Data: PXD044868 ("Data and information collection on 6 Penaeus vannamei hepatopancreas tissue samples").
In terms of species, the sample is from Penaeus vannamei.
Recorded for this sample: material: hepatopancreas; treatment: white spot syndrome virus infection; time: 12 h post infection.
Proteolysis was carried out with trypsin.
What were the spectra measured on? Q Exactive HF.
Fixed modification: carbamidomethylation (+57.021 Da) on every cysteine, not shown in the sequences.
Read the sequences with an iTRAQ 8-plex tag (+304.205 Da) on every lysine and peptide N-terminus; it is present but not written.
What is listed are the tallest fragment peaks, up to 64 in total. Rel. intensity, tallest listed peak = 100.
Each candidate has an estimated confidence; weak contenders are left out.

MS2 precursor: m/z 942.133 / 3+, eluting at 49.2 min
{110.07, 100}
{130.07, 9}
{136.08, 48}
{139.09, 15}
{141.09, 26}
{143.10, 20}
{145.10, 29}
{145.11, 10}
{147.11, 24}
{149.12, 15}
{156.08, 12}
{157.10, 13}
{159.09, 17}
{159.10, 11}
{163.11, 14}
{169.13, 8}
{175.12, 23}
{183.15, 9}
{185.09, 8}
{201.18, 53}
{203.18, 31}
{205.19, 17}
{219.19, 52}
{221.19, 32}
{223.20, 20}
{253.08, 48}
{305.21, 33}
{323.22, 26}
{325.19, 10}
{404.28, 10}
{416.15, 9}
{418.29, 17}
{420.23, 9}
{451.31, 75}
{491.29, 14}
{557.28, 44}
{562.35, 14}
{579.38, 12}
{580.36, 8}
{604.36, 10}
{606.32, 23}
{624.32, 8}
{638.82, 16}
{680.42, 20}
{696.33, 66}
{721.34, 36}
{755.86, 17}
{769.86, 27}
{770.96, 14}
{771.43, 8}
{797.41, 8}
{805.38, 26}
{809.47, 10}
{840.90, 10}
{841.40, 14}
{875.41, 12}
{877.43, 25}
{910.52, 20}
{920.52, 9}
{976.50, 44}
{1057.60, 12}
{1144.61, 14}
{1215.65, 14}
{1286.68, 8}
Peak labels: 110.07 [imm(H)] | 136.08 [imm(Y)] | 157.10 [internal GV] | 159.09 [imm(W)] | 416.15 [internal HYD] | 451.31 [y1] | 491.29 [b1] | 557.28 [b7++] | 562.35 [y2-NH3] | 579.38 [y2] | 606.32 [b2] | 638.82 [b8++] | 680.42 [y3] | 696.33 [b9++] | 721.34 [b3] | 769.86 [b10++] | 805.38 [b11++] | 809.47 [y4] | 840.90 [b12++] | 841.40 [b12++ iso1] | 875.41 [b13-H2O++] | 877.43 [b5] | 910.52 [y5] | 976.50 [b6] | 1144.61 [y7] | 1215.65 [y8] | 1286.68 [y9]
Best candidate: WDN[+0.9840]GVVHYDFAASFTETQK (99%)
Mods: deamidation on N3
Calculated mass: 2823.3965 Da
Explained intensity: 52%
Cleavages seen: 16 of 18
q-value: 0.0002
Source protein: Metalloendopeptidase (C7M84_021846, A0A423S926)
Organism: Penaeus vannamei